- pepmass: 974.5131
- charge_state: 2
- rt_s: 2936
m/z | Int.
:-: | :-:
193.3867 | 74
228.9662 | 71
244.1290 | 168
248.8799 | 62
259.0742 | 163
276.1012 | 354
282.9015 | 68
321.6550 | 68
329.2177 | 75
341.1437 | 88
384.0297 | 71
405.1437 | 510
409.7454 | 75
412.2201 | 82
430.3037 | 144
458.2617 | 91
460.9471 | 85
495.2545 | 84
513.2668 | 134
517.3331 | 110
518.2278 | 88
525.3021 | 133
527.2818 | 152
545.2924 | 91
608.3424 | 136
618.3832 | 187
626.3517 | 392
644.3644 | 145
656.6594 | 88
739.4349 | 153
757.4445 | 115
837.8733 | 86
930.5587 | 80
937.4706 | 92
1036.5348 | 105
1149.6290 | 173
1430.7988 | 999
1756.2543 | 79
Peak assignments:
- y8, 937.4706
- y9, 1036.5348
- y10, 1149.6290
- y13, 1430.7988
- b2, 276.1012
- b3, 405.1437
- b4, 518.2278
- b2-NH3, 259.0742
- b3-CH4SO, 341.1437
- int GSV, 244.1290
Putative peptide: M(ox)QEIPAILVLENGSVYR (confidence 90%)
Theoretical neutral mass: 1947.0135 Da
Explained intensity: 47%
Bonds covered: 6 of 16
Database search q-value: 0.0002
Source protein: Carbamoyl phosphate synthase small chain (carA, Q8KGA2)
Residues: 1-17
Residues the ladder does not order: M1-Q2, P5-I7, L10-R17

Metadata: Biological source: Chlorobaculum tepidum TLS. Experimental condition: material: extracellular sulfur globules; time: 20 hours post incubation. Enzyme used for proteolysis: trypsin. Method used for fragmentation: HCD.